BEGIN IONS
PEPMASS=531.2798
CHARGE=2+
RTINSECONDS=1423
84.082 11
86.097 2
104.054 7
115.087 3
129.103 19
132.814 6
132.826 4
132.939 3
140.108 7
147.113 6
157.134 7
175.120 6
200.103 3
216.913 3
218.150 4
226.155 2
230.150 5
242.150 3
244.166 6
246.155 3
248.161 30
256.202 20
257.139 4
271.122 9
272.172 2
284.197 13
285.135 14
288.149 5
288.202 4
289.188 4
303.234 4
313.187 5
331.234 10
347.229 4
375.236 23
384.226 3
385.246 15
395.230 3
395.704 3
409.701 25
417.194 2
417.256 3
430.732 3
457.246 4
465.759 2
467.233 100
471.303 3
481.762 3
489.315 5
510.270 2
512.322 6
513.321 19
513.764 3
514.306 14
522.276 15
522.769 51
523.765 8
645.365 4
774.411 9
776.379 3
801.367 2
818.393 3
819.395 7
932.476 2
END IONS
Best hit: MREASSRPK [99%]
Mods: none | Precursor mass error: +0.3 ppm | Matched intensity: 32% | Cleavages seen: 5 of 8 | Species: Homo sapiens | Observed mass: 1060.545 Da | Residues whose order the peaks leave open: A4-R7
Peaks accounted for: 84.08 -> imm. K-NH3, 104.05 -> imm. M, 129.10 -> y1-H2O, 147.11 -> y1, 226.16 -> y2-H2O, 244.17 -> y2, 271.12 -> b2-NH3, 288.15 -> b2, 409.70 -> b7++, 417.19 -> b3, 457.25 -> y8-NH3++, 465.76 -> y8++, 522.28 -> p-H2O++, 522.77 -> p-NH3++, 645.37 -> y6, 774.41 -> y7, 801.37 -> b7-NH3, 818.39 -> b7

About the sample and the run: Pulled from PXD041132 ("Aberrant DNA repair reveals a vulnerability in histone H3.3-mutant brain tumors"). Material from Homo sapiens was analysed. Sample details: strain: U2OS; material: cells (histone gel bands from total extract). Enzymatic digestion was performed using trypsin. Note that the data were acquired on Q Exactive HF with HCD fragmentation.